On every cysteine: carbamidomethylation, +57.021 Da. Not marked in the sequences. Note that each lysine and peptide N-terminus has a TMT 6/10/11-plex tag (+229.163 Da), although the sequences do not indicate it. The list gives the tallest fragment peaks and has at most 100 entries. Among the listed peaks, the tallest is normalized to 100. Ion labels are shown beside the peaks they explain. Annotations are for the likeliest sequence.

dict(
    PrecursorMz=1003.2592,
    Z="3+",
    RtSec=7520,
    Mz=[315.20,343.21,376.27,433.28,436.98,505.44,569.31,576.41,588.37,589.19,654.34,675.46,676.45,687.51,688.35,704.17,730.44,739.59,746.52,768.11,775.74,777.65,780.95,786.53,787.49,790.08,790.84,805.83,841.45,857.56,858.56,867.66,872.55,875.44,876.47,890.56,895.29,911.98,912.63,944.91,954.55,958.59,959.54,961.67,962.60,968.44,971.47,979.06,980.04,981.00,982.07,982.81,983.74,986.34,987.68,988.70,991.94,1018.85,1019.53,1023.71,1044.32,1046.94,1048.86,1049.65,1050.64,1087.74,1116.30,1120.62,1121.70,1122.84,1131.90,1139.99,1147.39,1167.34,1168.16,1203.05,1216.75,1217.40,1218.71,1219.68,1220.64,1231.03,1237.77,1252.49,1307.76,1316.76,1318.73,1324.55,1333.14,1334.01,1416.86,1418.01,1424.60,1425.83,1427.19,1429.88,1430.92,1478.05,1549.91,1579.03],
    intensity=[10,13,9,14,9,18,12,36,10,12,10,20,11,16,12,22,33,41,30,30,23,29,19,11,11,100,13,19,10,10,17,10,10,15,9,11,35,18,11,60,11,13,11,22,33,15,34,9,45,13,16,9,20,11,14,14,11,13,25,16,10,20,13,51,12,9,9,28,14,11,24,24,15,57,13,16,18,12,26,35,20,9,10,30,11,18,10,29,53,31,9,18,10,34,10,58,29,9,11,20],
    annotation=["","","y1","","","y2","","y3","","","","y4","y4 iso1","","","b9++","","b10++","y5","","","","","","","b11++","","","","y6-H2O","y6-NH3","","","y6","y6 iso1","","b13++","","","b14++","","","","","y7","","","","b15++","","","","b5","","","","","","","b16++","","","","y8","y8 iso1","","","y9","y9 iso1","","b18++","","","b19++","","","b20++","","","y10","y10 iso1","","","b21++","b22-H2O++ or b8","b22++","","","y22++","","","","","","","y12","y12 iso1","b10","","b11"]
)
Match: LPEGKPVQVATPIVASSEAVAEK (high)
Modified residues: only the fixed ones; Monoisotopic mass: 3006.7574 Da; Protein match: Rab11 family-interacting protein 5 (RAB11FIP5, Q9BXF6); Species: Homo sapiens; Order not shown by the fragments: P2-K5, P6-V9, P12-I13

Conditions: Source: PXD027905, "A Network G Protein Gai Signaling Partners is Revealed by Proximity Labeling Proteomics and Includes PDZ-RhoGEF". The sample is from Homo sapiens. Proteins were cut into peptides with trypsin. Fragmentation by CID; spectra measured on Orbitrap Fusion. Fragment tolerance: 0.5 m/z.